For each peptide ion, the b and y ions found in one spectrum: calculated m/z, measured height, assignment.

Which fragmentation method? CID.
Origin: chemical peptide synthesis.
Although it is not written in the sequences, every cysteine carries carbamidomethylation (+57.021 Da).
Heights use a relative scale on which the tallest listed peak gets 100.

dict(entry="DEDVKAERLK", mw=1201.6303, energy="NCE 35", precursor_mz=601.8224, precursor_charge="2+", mz_array=np.array([245.077, 260.197, 308.692, 329.656, 360.104, 372.740, 416.298, 422.274, 459.172, 472.228, 479.788, 528.770, 544.309, 545.341, 587.267, 616.378, 658.304, 744.473, 787.347, 843.541, 943.448, 958.568, 1056.532]), intensity_array=np.array([17, 3, 2, 1, 61, 15, 22, 84, 14, 11, 55, 10, 100, 26, 4, 84, 7, 73, 12, 16, 10, 5, 11]), ion=["b2+", "y2+", "y5++", "b6++", "b3+", "y6++", "y3+", "y7++", "b4+", "b8++", "y8++", "b9++", "y9++", "y4+", "b5+", "y5+", "b6+", "y6+", "b7+", "y7+", "b8+", "y8+", "b9+"])

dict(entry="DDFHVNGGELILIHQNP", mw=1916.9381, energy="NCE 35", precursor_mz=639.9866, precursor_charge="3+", mz_array=np.array([358.172, 417.745, 486.196, 495.231, 542.738, 567.319, 595.830, 599.280, 608.315, 614.257, 655.822, 712.364, 721.399, 770.915, 780.894, 834.483, 844.923, 901.945, 971.385, 1084.469, 1197.553]), intensity_array=np.array([3, 2, 1, 6, 8, 2, 5, 17, 15, 3, 14, 9, 8, 1, 5, 3, 10, 100, 2, 4, 2]), ion=["y3+", "y7++", "b9++", "y4+", "b10++", "y10++", "y11++", "b11++", "y5+", "b5+", "b12++", "b13++", "y6+", "y14++", "b14++", "y7+", "b15++", "b16++", "b9+", "b10+", "b11+"])

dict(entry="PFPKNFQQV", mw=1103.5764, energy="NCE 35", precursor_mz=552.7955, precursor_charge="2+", mz_array=np.array([245.128, 246.145, 342.181, 366.197, 430.735, 470.276, 494.256, 504.269, 521.272, 584.319, 635.315, 731.388, 763.410, 859.446, 860.462]), intensity_array=np.array([27, 5, 5, 2, 16, 1, 14, 7, 2, 2, 2, 2, 1, 11, 100]), ion=["b2+", "y2+", "b3+", "b6++", "y7++", "b4+", "b8++", "y8++", "y4+", "b5+", "y5+", "b6+", "y6+", "b7+", "y7+"])

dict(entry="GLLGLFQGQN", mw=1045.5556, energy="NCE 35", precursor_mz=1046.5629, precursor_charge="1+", mz_array=np.array([318.141, 341.218, 446.199, 454.302, 593.268, 601.371, 706.352, 729.429, 763.373, 786.451, 876.457, 914.509, 989.541]), intensity_array=np.array([2, 2, 38, 11, 61, 31, 8, 61, 46, 32, 72, 100, 2]), ion=["y3+", "b4+", "y4+", "b5+", "y5+", "b6+", "y6+", "b7+", "y7+", "b8+", "y8+", "b9+", "y9+"])

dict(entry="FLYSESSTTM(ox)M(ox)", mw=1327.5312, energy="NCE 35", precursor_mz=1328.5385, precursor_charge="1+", mz_array=np.array([414.136, 424.223, 511.255, 515.184, 602.216, 640.298, 689.248, 727.330, 814.362, 818.291, 905.323, 915.409, 1016.457, 1068.386, 1163.493, 1181.470]), intensity_array=np.array([17, 2, 2, 17, 38, 7, 74, 11, 7, 22, 61, 37, 51, 100, 62, 7]), ion=["y3+", "b3+", "b4+", "y4+", "y5+", "b5+", "y6+", "b6+", "b7+", "y7+", "y8+", "b8+", "b9+", "y9+", "b10+", "y10+"])

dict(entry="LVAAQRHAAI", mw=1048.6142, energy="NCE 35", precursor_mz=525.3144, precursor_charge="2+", mz_array=np.array([203.139, 213.160, 284.197, 383.720, 388.730, 411.235, 419.238, 424.248, 459.767, 468.772, 567.336, 639.394, 695.395, 766.432, 776.453, 837.469, 847.490, 918.527]), intensity_array=np.array([11, 4, 3, 4, 7, 2, 23, 40, 100, 25, 3, 3, 4, 5, 5, 16, 26, 14]), ion=["y2+", "b2+", "b3+", "y7++", "b7++", "y4+", "y8++", "b8++", "b9++", "y9++", "y5+", "b6+", "y6+", "y7+", "b7+", "y8+", "b8+", "b9+"])

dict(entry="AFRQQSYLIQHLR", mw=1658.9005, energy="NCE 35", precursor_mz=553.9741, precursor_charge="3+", mz_array=np.array([175.119, 213.135, 219.113, 252.140, 277.164, 288.203, 316.169, 333.706, 359.685, 375.214, 390.248, 425.262, 441.217, 471.780, 497.759, 503.272, 515.296, 579.325, 618.330, 631.331, 643.354, 666.405, 686.860, 718.363, 721.405, 743.402, 779.489, 881.426, 942.552, 994.510, 1107.595, 1235.653]), intensity_array=np.array([14, 19, 4, 4, 5, 16, 6, 23, 5, 9, 30, 78, 26, 17, 43, 6, 8, 4, 9, 10, 1, 100, 14, 23, 17, 26, 53, 47, 14, 55, 13, 6]), ion=["y1+", "y3++", "b2+", "b4++", "y4++", "y2+", "b5++", "y5++", "b6++", "b3+", "y6++", "y3+", "b7++", "y7++", "b8++", "b4+", "y8++", "y9++", "b10++", "b5+", "y10++", "y5+", "b11++", "b6+", "y11++", "b12++", "y6+", "b7+", "y7+", "b8+", "b9+", "b10+"])

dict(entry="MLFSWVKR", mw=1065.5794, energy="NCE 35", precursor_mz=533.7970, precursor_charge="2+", mz_array=np.array([175.119, 245.132, 294.684, 303.214, 338.200, 392.200, 402.282, 411.735, 468.277, 479.232, 588.362, 665.312, 675.394, 764.380, 822.462, 892.475, 935.546]), intensity_array=np.array([9, 20, 2, 6, 3, 9, 19, 81, 29, 3, 23, 2, 52, 3, 100, 4, 10]), ion=["y1+", "b2+", "y4++", "y2+", "y5++", "b3+", "y3+", "y6++", "y7++", "b4+", "y4+", "b5+", "y5+", "b6+", "y6+", "b7+", "y7+"])

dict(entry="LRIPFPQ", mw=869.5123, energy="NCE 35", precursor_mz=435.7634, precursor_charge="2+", mz_array=np.array([147.076, 244.129, 270.192, 362.729, 383.277, 391.198, 480.329, 488.250, 601.334, 627.398]), intensity_array=np.array([5, 83, 4, 31, 16, 3, 2, 11, 5, 100]), ion=["y1+", "y2+", "b2+", "b6++", "b3+", "y3+", "b4+", "y4+", "y5+", "b5+"])

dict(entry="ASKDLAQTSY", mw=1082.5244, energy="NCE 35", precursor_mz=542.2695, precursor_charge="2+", mz_array=np.array([182.081, 269.113, 287.171, 357.693, 370.161, 402.198, 408.217, 451.733, 463.235, 498.219, 506.751, 515.282, 569.257, 586.320, 682.341, 714.378, 797.368, 815.426, 902.458, 925.463]), intensity_array=np.array([32, 38, 4, 2, 65, 6, 4, 31, 4, 40, 4, 67, 38, 51, 3, 100, 15, 47, 61, 9]), ion=["y1+", "y2+", "b3+", "b7++", "y3+", "b4+", "b8++", "b9++", "y8++", "y4+", "y9++", "b5+", "y5+", "b6+", "y6+", "b7+", "y7+", "b8+", "b9+", "y8+"])